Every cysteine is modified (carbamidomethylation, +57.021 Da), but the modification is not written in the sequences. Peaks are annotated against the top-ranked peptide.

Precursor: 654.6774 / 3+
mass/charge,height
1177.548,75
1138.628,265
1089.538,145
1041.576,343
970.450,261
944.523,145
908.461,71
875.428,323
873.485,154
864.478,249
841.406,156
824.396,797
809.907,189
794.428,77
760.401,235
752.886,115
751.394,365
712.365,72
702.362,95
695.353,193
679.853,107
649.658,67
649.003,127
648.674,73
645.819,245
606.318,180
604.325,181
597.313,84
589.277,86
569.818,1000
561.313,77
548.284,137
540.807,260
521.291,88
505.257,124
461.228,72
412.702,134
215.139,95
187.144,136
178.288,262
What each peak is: 760.40 = y(6); 873.49 = y(7); 944.52 = y(8); 1041.58 = y(9); 521.29 = y(9)^2; 1138.63 = y(10); 569.82 = y(10)^2; 548.28 = b(5); 695.35 = b(6); 824.40 = b(7); 412.70 = b(7)^2; 461.23 = b(8)^2; 1089.54 = b(10); 908.46 = b(16)^2; 648.67 = precursor-H2O^3; 649.00 = precursor-NH3^3
First choice: KAYGQFEPPALYDHVVK
Assignment confidence: very strong, 99%
Calculated mass: 1961.0047 Da | Precursor mass error: +2.9 ppm | Intensity explained: 51% | Backbone bonds with an ion: 8 of 16 | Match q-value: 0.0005 | Residues the ladder does not order: K1-Q5, Y12-V16

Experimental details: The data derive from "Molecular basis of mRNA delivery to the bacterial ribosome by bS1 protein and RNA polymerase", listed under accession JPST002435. Organism: Escherichia coli. Whole-cell cross-linking of E. coli, RpoB pull-down, digestion, peptide size-exclusion chromatography fractionation; LC-MS/MS on Orbitrap Fusion Lumos. Sample details: fraction: peptide SEC fraction 10. Protease used: trypsin. For these measurements the instrument was Orbitrap Fusion Lumos and fragmentation was done by HCD.